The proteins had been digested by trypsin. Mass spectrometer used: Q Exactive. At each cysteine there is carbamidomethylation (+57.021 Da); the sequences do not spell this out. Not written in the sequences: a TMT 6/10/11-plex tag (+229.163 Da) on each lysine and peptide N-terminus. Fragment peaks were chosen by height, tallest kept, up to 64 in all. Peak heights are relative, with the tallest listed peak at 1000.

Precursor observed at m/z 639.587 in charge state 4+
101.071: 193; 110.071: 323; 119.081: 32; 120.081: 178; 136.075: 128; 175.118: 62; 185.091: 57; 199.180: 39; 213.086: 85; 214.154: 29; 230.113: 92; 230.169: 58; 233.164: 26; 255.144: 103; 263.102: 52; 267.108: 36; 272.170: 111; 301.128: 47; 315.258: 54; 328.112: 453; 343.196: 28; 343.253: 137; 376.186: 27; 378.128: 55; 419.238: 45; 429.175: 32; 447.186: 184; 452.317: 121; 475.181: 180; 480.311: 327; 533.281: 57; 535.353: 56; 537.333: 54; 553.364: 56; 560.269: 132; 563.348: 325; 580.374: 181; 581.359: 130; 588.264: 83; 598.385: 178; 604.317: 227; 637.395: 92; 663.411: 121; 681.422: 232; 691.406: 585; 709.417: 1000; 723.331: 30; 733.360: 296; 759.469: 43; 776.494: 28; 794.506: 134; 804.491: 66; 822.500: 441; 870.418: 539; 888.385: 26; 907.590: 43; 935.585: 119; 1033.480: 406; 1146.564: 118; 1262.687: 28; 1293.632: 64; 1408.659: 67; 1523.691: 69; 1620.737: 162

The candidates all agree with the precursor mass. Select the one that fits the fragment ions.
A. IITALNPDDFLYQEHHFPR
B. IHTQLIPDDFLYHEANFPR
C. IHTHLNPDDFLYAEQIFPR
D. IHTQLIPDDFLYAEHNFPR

IHTQLIPDDFLYHEANFPR, option B.

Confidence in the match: firm
Ion assignments: y1 (175.118), y2 (272.170), y3 (419.238), y4 (533.281), y5 (604.317), y6 (733.360), y7 (870.418), y8 (1033.480), y9 (1146.564), y10 (1293.632), y11 (1408.659), y12 (1523.691), y13 (1620.737), b1 (343.253), b2 (480.311), b3 (581.359), b4 (709.417), b5 (822.500), b6 (935.585), b9 (1262.687), y2-NH3 (255.144), b3-H2O (563.348), b4-H2O (691.406), b5-H2O (804.491), a1 (315.258), a2 (452.317), a3 (553.364), a4 (681.422), a5 (794.506), a6 (907.590), internal PD-CO (185.091), internal PD (213.086), internal TQ (230.113), internal DF (263.102), internal HE (267.108), internal YH (301.128), internal PDD (328.112), internal TQL (343.196), internal DFL (376.186), internal DDF (378.128), internal PDDF (475.181), internal PDDFL (588.264), Imm-Q (101.071), Imm-H (110.071), Imm-F (120.081), Imm-Y (136.075), intact tag (230.169)